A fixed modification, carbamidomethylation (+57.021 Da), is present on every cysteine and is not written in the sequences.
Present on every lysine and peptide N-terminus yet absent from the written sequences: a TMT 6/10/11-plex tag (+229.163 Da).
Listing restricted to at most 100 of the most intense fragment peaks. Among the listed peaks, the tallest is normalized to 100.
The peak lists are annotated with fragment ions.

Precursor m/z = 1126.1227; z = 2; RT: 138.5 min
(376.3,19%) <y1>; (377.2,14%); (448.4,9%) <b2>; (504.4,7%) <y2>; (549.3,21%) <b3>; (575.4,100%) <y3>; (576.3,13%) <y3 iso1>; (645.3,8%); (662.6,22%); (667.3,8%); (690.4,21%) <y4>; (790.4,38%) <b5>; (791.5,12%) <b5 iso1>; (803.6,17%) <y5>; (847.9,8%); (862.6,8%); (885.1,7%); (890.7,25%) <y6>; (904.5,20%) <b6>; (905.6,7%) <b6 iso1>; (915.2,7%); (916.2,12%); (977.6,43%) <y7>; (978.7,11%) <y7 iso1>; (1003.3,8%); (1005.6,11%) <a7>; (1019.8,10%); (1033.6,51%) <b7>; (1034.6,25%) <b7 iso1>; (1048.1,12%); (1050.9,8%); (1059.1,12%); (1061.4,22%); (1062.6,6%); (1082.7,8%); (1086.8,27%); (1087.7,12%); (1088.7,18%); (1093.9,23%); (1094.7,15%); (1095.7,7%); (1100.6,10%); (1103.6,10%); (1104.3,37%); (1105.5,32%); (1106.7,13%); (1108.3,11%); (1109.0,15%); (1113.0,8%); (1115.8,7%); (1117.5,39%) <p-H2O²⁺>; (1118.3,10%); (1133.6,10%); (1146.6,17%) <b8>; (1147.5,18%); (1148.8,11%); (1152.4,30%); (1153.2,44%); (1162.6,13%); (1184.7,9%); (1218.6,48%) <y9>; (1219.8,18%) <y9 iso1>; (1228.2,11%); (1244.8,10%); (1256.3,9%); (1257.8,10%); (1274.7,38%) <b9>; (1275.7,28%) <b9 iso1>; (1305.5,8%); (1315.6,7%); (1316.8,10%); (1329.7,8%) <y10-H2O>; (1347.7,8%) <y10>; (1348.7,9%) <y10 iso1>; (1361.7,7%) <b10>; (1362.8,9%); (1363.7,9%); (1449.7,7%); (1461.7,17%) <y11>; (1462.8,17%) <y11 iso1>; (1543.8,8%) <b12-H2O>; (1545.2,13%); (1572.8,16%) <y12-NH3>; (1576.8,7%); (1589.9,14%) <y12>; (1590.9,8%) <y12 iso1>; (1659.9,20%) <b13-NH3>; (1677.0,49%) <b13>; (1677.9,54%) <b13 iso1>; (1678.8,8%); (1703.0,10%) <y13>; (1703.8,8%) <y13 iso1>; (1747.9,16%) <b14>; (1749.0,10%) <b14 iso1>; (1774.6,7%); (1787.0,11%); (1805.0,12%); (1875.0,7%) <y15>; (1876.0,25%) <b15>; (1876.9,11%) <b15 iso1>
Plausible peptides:
  FATLQNELQSSLDAQK - near certain, 99%
Chemical formula: C93[13C]8H165N23[15N]2O32
Monoisotopic mass: 2250.2262 Da
Error: +2.1 ppm
Bond coverage: 15 of 15
Protein: Solute carrier family 53 member 1 (XPR1, Q9UBH6)
Position in protein: 84-99
Species: Homo sapiens
Measured neutral mass: 2250.231 Da

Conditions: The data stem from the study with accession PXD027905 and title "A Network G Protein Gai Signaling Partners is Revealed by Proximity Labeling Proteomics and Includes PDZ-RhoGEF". In terms of species, the sample is from Homo sapiens. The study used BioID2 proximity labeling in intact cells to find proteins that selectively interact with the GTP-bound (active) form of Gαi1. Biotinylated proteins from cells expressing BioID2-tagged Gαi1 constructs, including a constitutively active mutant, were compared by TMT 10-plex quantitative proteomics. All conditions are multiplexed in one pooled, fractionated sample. Digestion enzyme: trypsin. MS instrument: Orbitrap Fusion | fragmentation: CID. MS2 resolution: low (0.5 m/z tolerance).